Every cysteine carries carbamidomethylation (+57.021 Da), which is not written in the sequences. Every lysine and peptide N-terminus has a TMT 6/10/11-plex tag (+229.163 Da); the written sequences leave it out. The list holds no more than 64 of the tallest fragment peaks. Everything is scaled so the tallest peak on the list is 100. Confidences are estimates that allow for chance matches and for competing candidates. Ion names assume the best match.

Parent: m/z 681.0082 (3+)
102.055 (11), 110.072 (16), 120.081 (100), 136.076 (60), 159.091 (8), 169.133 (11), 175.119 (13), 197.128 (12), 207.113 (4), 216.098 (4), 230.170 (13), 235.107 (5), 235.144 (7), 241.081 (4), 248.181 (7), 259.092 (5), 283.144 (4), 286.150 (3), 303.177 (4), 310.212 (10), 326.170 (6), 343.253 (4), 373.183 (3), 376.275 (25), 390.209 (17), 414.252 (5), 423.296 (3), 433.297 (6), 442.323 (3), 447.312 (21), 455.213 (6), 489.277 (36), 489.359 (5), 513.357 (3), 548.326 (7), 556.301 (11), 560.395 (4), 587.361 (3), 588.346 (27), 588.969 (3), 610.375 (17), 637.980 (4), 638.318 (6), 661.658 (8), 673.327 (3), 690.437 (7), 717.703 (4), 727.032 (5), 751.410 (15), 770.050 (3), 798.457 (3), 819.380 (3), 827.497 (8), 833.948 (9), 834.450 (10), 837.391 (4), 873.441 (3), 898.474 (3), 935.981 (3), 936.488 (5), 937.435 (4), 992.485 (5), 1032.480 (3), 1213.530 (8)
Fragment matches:
- y1, 376.275
- y2, 447.312
- y3, 610.375
- b6, 837.391
- b10, 1213.530
- b6-H2O, 819.380
- imm(F), 120.081
- imm(Y), 136.076
- whole tag, 230.170
Putative IDs:
  FGNDSSFDGGFAYAK, 0.90
Molecular formula: C88[13C]8H135N19[15N]2O28
Error: +1.6 ppm
Intensity explained: 39%
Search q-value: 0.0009
Neutral mass: 2040.003 Da
Stretches of unproven order: F1-S6, F7-G10, F11-A12
Likely co-fragmented peptide: LVFTHPFEAGHTM[+15.9949]DM[+15.9949]APVEEFYVVSQR (5+, m/z 680.54): y1 175.119, y2 303.177, y3 390.209, b2 442.323, y4 489.277, y5 588.346, b4 690.437, y6 751.410, b5 827.497, y7 898.474

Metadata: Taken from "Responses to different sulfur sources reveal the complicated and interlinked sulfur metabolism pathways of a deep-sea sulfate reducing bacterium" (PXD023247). Organism(s): Oceanidesulfovibrio marinus. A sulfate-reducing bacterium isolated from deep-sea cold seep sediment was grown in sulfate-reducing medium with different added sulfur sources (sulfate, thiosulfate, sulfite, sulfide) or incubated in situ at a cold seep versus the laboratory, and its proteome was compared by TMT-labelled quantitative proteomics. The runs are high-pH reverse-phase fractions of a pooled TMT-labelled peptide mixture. The sample was digested using trypsin. The measurements used Q Exactive Plus as the mass spectrometer and HCD for fragmentation.